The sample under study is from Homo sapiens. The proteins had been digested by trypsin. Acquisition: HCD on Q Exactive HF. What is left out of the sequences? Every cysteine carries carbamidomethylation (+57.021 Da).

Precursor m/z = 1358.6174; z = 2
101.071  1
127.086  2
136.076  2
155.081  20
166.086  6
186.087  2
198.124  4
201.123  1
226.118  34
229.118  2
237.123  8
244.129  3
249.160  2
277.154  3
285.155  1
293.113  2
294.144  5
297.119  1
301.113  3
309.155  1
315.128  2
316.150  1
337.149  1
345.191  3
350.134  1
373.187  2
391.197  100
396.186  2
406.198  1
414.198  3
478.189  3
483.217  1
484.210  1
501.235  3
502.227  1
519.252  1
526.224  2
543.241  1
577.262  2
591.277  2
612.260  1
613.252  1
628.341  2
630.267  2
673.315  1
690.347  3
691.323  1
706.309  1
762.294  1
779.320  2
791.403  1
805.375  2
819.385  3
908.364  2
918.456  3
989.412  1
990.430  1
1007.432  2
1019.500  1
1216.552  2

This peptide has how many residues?
Residues: 25.

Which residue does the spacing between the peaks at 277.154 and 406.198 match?
Between the peaks lies a gap of 129.044, matching glutamate (E), for which the residue mass is 129.043.

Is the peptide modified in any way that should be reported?
No, there is none to report.

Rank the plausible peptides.
IYEGQVEVTGDEYNVESIDGQPGAF
Posterior probability: 0.99
Could also be: nothing close

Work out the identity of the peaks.
- 391.20: y4
- 226.12: int. QP
- 155.08: int. PG
- 237.12: y2
- 166.09: y1
- 294.14: y3
- 198.12: int. QP-CO
- 690.35: b6
- 819.39: b7
- 301.11: int. DGQ
- 918.46: b8
- 414.20: int. EGQV
- 277.15: b2
- 478.19: int. YEGQ
- 136.08: immonium Y
- 315.13: int. EGQ
- 591.28: b5
- 249.16: a2
- 229.12: int. VE
- 186.09: int. GQ
- 293.11: int. YE
- 1216.55: y12-NH3
- 373.19: y4-H2O
- 127.09: int. PG-CO
- 519.25: y5
- 297.12: int. EGQ-H2O
- 101.07: immonium Q
- 285.16: int. GQV
- 201.12: int. VT
- 350.13: int. YEG
- 406.20: b3
- 502.23: y5-NH3
- 673.32: b6-NH3
- 316.15: int. VES
- 1019.50: b9